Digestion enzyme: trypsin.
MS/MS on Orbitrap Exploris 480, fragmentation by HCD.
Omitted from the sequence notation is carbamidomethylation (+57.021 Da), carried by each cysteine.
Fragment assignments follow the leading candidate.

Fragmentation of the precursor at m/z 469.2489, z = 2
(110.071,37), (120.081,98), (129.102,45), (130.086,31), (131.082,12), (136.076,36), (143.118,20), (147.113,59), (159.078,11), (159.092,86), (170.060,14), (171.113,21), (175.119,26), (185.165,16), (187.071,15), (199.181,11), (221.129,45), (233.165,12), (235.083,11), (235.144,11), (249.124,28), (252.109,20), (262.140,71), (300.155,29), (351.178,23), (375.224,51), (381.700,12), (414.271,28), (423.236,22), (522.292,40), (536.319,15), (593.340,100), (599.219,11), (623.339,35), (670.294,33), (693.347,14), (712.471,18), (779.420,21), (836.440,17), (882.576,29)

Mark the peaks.
  175.119 y1 +R
  423.236 y3 +TF
  536.319 y4 +I
  593.340 y5 +G
  779.420 y6 +W
  836.440 y7 +G
  159.078 b2 +TG
  381.700 y6-NH3++
  131.082 a2
  120.081 imm F
  159.092 imm W

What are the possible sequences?
TGWGITFR
Reliability: secure
Probably co-isolated: LGELIGLAVKPAVK (3+), giving y1 147.113, b2 171.113, b3 300.155, y4 414.271, y7 712.471, y9 882.576